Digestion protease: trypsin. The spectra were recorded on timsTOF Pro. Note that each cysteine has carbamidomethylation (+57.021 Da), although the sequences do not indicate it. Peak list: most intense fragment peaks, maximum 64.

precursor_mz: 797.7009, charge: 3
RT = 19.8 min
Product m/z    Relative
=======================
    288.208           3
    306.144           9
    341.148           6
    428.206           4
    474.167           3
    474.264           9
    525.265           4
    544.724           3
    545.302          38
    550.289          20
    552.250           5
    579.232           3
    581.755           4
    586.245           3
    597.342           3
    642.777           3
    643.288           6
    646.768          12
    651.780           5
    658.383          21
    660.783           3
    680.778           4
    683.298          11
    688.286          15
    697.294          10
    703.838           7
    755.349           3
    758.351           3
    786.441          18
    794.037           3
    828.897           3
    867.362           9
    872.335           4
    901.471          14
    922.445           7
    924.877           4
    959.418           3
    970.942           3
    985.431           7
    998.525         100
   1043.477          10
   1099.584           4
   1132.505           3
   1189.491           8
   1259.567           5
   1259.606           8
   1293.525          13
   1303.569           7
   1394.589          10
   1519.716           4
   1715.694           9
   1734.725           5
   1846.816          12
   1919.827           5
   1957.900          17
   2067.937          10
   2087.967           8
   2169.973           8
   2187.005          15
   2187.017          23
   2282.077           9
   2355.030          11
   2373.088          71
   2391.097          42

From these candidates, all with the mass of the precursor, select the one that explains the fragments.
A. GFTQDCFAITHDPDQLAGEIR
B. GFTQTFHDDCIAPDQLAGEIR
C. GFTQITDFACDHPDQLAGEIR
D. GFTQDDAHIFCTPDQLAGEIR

Best fit: D
The counts of b and y ions that match are 15 for A, 15 for B, 15 for C and 23 for D.

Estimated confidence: confident, 99%
Matched peaks: 288.208 y2 +IR, 474.264 y4 +GE, 545.302 y5 +A, 658.383 y6 +L, 786.441 y7 +Q, 901.471 y8 +D, 998.525 y9 +P, 1099.584 y10 +T, 550.289 y10 2+, 1259.606 y11 +C, 703.838 y12 2+ +F, 828.897 y14 2+ +HI, 1957.900 y17 +DDA, 1043.477 y18 2+ +Q, 2187.017 y19 +T, 306.144 b3 +GFT, 985.431 b9, 1132.505 b10 +F, 646.768 b11 2+ +C, 697.294 b12 2+ +T, 867.362 b15 2+ +PDQ, 1846.816 b16 +L, 959.418 b17 2+ +A, 970.942 y17-NH3 2+, 2067.937 y18-H2O, 2169.973 y19-NH3, 688.286 b12-H2O 2+, 1715.694 b15-H2O, 2391.097 parent, 474.167 CTPD internal, 525.265 PDQLA internal